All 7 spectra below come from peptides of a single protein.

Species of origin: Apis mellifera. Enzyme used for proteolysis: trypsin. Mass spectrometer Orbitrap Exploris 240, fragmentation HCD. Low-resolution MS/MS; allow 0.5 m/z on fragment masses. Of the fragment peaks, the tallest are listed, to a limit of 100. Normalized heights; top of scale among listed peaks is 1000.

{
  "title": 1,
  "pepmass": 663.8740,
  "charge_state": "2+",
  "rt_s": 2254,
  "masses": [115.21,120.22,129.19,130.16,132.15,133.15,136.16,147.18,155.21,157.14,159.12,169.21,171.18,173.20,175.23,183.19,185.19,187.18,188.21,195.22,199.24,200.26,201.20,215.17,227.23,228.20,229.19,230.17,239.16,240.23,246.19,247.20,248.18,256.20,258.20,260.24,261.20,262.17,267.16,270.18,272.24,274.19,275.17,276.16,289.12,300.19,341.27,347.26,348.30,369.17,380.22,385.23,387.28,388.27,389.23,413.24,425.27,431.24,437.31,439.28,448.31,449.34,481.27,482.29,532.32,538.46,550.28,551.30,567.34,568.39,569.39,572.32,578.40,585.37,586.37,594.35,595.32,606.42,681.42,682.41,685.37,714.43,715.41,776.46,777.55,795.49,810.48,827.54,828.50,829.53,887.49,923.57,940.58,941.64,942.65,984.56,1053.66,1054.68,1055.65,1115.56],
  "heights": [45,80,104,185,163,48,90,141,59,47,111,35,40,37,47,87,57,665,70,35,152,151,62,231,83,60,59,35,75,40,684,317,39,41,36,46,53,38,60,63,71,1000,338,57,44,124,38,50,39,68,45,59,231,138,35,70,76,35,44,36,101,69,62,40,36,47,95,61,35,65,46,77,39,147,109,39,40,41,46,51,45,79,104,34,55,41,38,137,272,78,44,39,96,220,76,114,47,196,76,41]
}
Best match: SWLILEHTSLK
How sure: confident
Ion assignments: 147.18 (y1), 260.24 (y2), 347.26 (y3), 448.31 (y4), 585.37 (y5), 827.54 (y7), 940.58 (y8), 1053.66 (y9), 274.19 (b2), 387.28 (b3), 129.19 (y1-H2O), 130.16 (y1-NH3), 568.39 (y5-NH3), 810.48 (y7-NH3), 923.57 (y8-NH3), 256.20 (b2-H2O), 369.17 (b3-H2O), 595.32 (b5-H2O), 246.19 (a2), 159.12 (imm W)

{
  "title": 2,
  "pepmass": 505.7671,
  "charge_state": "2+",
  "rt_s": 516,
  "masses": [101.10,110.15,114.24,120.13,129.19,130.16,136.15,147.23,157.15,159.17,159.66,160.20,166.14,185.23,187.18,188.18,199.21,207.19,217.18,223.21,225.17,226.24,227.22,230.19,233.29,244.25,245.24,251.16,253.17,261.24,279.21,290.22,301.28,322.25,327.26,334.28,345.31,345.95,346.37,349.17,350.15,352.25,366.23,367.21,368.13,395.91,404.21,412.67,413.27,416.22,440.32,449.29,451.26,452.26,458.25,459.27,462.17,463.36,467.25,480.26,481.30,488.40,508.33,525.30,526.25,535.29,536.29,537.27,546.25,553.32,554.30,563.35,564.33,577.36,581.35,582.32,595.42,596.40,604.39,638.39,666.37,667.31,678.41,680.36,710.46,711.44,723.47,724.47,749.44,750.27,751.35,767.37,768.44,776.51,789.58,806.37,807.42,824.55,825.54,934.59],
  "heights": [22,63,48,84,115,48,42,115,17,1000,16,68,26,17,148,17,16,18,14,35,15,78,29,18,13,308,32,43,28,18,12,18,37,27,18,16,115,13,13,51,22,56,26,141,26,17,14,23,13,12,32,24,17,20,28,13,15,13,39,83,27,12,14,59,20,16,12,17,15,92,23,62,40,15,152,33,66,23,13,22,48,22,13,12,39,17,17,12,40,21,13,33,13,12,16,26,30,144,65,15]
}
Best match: SVNDHLTPK
How sure: confident
Ion assignments: 147.23 (y1), 244.25 (y2), 345.31 (y3), 595.42 (y5), 710.46 (y6), 824.55 (y7), 187.18 (b2), 301.28 (b3), 553.32 (b5), 666.37 (b6), 767.37 (b7), 129.19 (y1-H2O), 226.24 (y2-H2O), 440.32 (y4-H2O), 749.44 (b7-H2O), 159.17 (a2), 525.30 (a5), 638.39 (a6), 110.15 (imm H), 554.30 (b5 iso1), 596.40 (y5 iso1), 667.31 (b6 iso1), 711.44 (y6 iso1), 750.27 (b7-H2O iso1), 768.44 (b7 iso1), 825.54 (y7 iso1)

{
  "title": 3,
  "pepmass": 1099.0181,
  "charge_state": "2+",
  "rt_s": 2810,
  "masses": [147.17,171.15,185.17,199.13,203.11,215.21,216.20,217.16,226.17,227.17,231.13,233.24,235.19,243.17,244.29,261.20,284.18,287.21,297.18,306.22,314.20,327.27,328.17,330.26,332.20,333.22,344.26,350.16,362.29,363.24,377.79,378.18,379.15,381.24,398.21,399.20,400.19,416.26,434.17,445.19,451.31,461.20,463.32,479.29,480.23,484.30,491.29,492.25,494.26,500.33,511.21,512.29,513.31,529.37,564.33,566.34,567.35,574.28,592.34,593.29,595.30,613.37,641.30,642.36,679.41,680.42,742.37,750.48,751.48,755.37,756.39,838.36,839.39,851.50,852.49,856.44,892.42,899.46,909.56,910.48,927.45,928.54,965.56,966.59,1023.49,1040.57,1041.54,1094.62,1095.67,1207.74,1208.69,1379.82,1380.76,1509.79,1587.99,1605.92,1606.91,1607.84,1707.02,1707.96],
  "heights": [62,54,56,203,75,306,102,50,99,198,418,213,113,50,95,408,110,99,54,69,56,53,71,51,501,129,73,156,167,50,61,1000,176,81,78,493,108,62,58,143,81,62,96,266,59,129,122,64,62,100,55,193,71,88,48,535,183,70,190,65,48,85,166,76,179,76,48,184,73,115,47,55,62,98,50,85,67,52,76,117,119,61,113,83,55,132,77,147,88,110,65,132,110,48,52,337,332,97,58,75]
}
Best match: DDFITPEGDIENTAISFANK
How sure: confident
Ion assignments: 147.17 (y1), 261.20 (y2), 332.20 (y3), 479.29 (y4), 566.34 (y5), 679.41 (y6), 750.48 (y7), 851.50 (y8), 965.56 (y9), 1094.62 (y10), 1207.74 (y11), 1379.82 (y13), 1605.92 (y15), 1707.02 (y16), 910.48 (y17(2+)), 231.13 (b2), 378.18 (b3), 491.29 (b4), 592.34 (b5), 243.17 (y2-H2O), 314.20 (y3-H2O), 574.28 (b5-H2O), 203.11 (a2), 350.16 (a3), 463.32 (a4), 564.33 (a5), 379.15 (b3 iso1), 480.23 (y4 iso1), 567.35 (y5 iso1), 593.29 (b5 iso1), 680.42 (y6 iso1), 751.48 (y7 iso1), 852.49 (y8 iso1), 966.59 (y9 iso1), 1095.67 (y10 iso1), 1208.69 (y11 iso1), 1380.76 (y13 iso1), 1606.91 (y15 iso1), 1707.96 (y16 iso1)

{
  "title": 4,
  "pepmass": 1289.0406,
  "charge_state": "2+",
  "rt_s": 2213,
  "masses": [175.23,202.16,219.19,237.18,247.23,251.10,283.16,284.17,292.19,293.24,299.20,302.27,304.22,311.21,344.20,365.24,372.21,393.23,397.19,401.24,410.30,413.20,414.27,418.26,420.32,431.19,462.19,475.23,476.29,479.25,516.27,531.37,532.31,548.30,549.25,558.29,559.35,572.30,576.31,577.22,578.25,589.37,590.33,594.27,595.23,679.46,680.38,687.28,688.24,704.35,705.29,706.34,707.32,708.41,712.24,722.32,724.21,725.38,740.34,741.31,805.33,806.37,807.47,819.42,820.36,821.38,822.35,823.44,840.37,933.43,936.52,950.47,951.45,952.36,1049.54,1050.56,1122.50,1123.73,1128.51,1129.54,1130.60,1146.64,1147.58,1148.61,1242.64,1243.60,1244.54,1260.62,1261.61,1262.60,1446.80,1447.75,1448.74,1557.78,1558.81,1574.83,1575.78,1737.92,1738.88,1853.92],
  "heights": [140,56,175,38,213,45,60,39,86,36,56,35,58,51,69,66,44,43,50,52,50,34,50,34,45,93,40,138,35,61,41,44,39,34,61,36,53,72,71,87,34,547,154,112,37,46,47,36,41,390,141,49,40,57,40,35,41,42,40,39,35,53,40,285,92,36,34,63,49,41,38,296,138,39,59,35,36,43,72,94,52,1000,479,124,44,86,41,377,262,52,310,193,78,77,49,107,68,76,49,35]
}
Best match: VFYSNNDYQWNPVMDDNGNER
How sure: confident
Ion assignments: 175.23 (y1), 304.22 (y2), 418.26 (y3), 475.23 (y4), 589.37 (y5), 704.35 (y6), 819.42 (y7), 950.47 (y8), 1049.54 (y9), 1146.64 (y10), 1260.62 (y11), 1446.80 (y12), 1574.83 (y13), 1737.92 (y14), 247.23 (b2), 410.30 (b3), 725.38 (b6), 840.37 (b7), 401.24 (y3-NH3), 572.30 (y5-NH3), 687.28 (y6-NH3), 933.43 (y8-NH3), 1128.51 (y10-H2O), 1129.54 (y10-NH3), 1242.64 (y11-H2O), 1243.60 (y11-NH3), 1557.78 (y13-NH3), 479.25 (b4-H2O), 594.27 (b5-NH3), 708.41 (b6-NH3), 823.44 (b7-NH3), 219.19 (a2), 476.29 (y4 iso1), 590.33 (y5 iso1), 595.23 (b5-NH3 iso1), 705.29 (y6 iso1), 820.36 (y7 iso1), 951.45 (y8 iso1), 1050.56 (y9 iso1), 1130.60 (y10-NH3 iso1), 1147.58 (y10 iso1), 1244.54 (y11-NH3 iso1), 1261.61 (y11 iso1), 1447.75 (y12 iso1), 1558.81 (y13-NH3 iso1), 1575.78 (y13 iso1), 1738.88 (y14 iso1)

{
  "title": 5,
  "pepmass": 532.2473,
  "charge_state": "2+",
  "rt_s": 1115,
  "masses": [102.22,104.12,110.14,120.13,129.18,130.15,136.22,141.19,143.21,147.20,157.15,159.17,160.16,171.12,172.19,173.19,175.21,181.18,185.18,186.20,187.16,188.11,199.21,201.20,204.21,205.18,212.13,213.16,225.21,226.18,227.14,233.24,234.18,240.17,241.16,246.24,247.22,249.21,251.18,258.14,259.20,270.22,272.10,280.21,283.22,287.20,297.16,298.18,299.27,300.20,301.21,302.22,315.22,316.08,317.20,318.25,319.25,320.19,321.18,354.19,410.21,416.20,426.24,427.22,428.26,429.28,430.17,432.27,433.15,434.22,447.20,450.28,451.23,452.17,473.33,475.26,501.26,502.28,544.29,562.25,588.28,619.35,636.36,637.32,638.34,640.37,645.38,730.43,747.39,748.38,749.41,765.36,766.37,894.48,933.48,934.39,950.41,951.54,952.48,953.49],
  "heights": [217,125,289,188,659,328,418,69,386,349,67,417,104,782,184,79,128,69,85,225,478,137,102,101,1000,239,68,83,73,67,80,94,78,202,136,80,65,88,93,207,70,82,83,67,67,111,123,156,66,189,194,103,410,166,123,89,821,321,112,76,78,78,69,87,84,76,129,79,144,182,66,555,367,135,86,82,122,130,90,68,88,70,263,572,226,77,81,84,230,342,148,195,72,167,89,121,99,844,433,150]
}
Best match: LGEQWMDGK
How sure: confident
Ion assignments: 147.20 (y1), 204.21 (y2), 319.25 (y3), 450.28 (y4), 636.36 (y5), 447.20 (y7(2+)), 950.41 (y8), 171.12 (b2), 300.20 (b3), 129.18 (y1-H2O), 186.20 (y2-H2O), 187.16 (y2-NH3), 301.21 (y3-H2O), 432.27 (y4-H2O), 619.35 (y5-NH3), 747.39 (y6-NH3), 933.48 (y8-NH3), 283.22 (b3-NH3), 410.21 (b4-H2O), 143.21 (a2), 104.12 (imm M), 159.17 (imm W)

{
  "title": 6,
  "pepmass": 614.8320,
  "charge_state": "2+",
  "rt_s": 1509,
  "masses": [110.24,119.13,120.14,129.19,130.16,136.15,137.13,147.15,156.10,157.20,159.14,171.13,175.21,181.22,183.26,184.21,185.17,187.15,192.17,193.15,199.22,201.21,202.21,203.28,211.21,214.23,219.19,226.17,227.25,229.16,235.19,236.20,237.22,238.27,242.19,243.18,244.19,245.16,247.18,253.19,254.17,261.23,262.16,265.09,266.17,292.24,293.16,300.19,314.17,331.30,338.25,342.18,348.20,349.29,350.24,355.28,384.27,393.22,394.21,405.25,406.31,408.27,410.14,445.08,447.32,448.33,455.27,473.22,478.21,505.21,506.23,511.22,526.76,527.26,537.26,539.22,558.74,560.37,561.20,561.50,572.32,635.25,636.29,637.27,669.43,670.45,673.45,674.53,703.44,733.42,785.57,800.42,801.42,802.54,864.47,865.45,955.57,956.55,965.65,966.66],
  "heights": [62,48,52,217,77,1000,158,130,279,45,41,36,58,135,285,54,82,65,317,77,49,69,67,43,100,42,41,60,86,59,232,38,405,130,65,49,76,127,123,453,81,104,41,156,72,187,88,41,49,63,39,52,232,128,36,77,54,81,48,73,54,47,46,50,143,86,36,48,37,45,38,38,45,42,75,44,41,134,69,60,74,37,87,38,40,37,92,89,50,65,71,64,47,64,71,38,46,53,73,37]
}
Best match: YTYQILVSNK
How sure: confident
Ion assignments: 147.15 (y1), 261.23 (y2), 348.20 (y3), 447.32 (y4), 560.37 (y5), 673.45 (y6), 265.09 (b2), 669.43 (b5), 129.19 (y1-H2O), 244.19 (y2-NH3), 247.18 (b2-H2O), 410.14 (b3-H2O), 539.22 (b4-NH3), 864.47 (b7-NH3), 237.22 (a2), 865.45 (b7-NH3 iso1)

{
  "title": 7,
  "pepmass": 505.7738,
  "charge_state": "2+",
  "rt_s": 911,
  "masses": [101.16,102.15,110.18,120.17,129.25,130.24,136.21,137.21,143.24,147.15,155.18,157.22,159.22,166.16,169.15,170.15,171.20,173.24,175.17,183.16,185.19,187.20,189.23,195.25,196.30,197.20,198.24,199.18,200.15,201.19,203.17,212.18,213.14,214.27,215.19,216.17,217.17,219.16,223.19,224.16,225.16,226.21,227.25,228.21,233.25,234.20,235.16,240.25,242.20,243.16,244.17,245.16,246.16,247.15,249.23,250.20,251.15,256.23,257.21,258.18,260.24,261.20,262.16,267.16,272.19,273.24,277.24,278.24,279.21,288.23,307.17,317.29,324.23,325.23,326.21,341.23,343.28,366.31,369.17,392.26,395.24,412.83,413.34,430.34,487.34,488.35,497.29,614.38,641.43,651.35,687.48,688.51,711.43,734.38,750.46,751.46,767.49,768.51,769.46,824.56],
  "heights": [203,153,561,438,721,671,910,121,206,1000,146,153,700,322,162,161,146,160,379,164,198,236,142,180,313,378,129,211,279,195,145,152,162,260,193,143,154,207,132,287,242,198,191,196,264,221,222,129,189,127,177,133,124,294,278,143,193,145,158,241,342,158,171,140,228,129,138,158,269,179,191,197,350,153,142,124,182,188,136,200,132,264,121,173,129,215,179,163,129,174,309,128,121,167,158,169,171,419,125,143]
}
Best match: WHEQIGLK
How sure: confident
Ion assignments: 147.15 (y1), 260.24 (y2), 317.29 (y3), 430.34 (y4), 687.48 (y6), 824.56 (y7), 324.23 (b2), 751.46 (b6), 129.25 (y1-H2O), 242.20 (y2-H2O), 734.38 (b6-NH3), 110.18 (imm H), 688.51 (y6 iso1)

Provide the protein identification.
Hemocytin isoform X1 (LOC411597, A0A7M7GRN2).